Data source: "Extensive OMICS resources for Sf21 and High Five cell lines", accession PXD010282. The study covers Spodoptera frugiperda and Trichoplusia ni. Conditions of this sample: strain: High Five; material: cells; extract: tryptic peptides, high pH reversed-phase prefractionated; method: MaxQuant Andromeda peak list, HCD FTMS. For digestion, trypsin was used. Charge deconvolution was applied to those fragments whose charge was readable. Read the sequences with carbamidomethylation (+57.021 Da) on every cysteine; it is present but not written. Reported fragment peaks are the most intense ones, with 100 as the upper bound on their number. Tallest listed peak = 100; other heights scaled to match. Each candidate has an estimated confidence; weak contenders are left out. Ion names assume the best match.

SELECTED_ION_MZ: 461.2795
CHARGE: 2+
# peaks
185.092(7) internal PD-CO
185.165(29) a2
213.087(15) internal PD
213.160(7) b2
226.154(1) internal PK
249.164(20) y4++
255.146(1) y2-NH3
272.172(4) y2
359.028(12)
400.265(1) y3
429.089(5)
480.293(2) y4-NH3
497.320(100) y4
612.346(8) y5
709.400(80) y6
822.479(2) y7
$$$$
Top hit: VIPDPKPR (confident, 99%)
Formula: C42H72N12O11
Calculated mass: 920.5444 Da
Matched intensity: 94%
Bond coverage: 6 of 7
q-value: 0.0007
Source protein: Fatty acid synthase (LOC113498344, A0A7E5W0P0)
Residues: 714-721
Organism: Trichoplusia ni
Precursor neutral mass: 920.544 Da
Stretches of unproven order: P7-R8